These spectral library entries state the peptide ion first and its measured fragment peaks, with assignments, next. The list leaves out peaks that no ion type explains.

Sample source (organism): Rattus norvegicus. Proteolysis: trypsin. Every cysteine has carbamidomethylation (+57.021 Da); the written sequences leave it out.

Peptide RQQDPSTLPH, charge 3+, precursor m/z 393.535
84.045 (37) [imm(Q-NH3)] / 86.097 (44) [imm(L/I)] / 88.040 (11) [imm(D)] / 110.071 (22) [imm(H)] / 156.076 (34) [y1] /
235.119 (31) [y2-H2O] / 253.129 (100) [y2] / 285.167 (32) [b2] / 413.225 (29) [b3] / 528.252 (83) [b4]
Assignment confidence: firm

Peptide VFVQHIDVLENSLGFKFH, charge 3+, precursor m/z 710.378
202.082 (5) [internal NS] / 215.140 (7) [internal LE-CO] / 219.150 (4) [a2] / 229.134 (7) [b2-H2O] / 243.134 (5) [internal LE] /
247.144 (5) [b2] / 251.150 (2) [internal HI] / 365.194 (6) [internal VQH] / 366.176 (16) [internal HID] / 414.215 (6) [y3-NH3] /
431.240 (100) [y3] / 611.333 (8) [b5] / 635.330 (11) [y5] / 724.416 (7) [b6] / 748.415 (6) [y6] /
835.446 (8) [y7] / 839.441 (27) [b7] / 938.509 (9) [b8] / 949.488 (8) [y8] / 1051.592 (5) [b9] /
1078.537 (7) [y9] / 1180.639 (5) [b10]
Assignment confidence: firm

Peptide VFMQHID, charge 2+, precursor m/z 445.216
72.081 (100) [imm(V)] / 86.097 (15) [imm(L/I)] / 101.071 (4) [imm(Q)] / 104.053 (3) [imm(M)] / 110.072 (21) [imm(H)] /
120.081 (70) [imm(F)] / 219.149 (40) [a2] / 223.155 (10) [internal HI-CO] / 247.130 (2) [y2] / 247.144 (8) [b2] /
248.114 (4) [y4-NH3^2] / 251.150 (15) [internal HI] / 266.124 (3) [internal QH] / 384.187 (30) [y3] / 397.165 (30) [internal MQH] /
407.175 (3) [internal FMQ] / 494.237 (6) [y4-H2O] / 495.220 (5) [y4-NH3] / 510.249 (6) [internal MQHI] / 512.247 (5) [y4] /
544.234 (10) [internal FMQH] / 643.286 (12) [y5] / 790.354 (8) [y6]
Assignment confidence: firm

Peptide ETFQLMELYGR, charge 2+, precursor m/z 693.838
101.071 (7) [imm(Q)] / 120.081 (100) [imm(F)] / 175.119 (9) [y1] / 203.103 (9) [a2] / 213.087 (18) [b2-H2O] /
215.113 (6) [y2-NH3] / 231.097 (7) [b2] / 232.140 (13) [y2] / 261.090 (7) [internal ME] / 276.133 (28) [internal FQ] /
360.155 (13) [b3-H2O] / 374.174 (12) [internal LME] / 377.182 (10) [internal TFQ] / 378.177 (9) [y3-NH3] / 395.204 (15) [y3] /
488.213 (8) [b4-H2O] / 508.287 (34) [y4] / 637.329 (37) [y5] / 768.370 (73) [y6] / 881.454 (69) [y7] /
991.497 (10) [y8-H2O] / 1009.513 (24) [y8] / 1156.578 (12) [y9]
Assignment confidence: firm

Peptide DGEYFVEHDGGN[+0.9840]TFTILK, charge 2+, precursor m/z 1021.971
147.113 (41) [y1] / 173.056 (15) [b2] / 242.186 (14) [y2-H2O] / 253.094 (6) [internal HD] / 260.197 (62) [y2] /
283.144 (7) [internal YF-CO] / 284.088 (7) [b3-H2O] / 293.113 (7) [internal EY] / 302.098 (100) [b3] / 311.139 (17) [internal YF] /
350.135 (13) [internal GEY] / 373.281 (22) [y3] / 465.162 (42) [b4] / 474.327 (22) [y4] / 584.236 (18) [a5] /
602.306 (19) [y11^2] / 612.229 (36) [b5] / 621.393 (10) [y5] / 716.358 (13) [y13^2] / 722.444 (63) [y6] /
951.516 (50) [y9] / 977.404 (21) [b8] / 1066.539 (43) [y10] / 1092.431 (30) [b9] / 1149.448 (15) [b10] /
1203.599 (63) [y11] / 1206.478 (30) [b11] / 1314.632 (17) [y12-H2O] / 1321.498 (43) [b12] / 1332.647 (43) [y12] /
1404.534 (12) [b13-H2O] / 1422.537 (17) [b13] / 1431.710 (34) [y13] / 1652.649 (40) [b15-H2O] / 1670.657 (18) [b15]
Assignment confidence: firm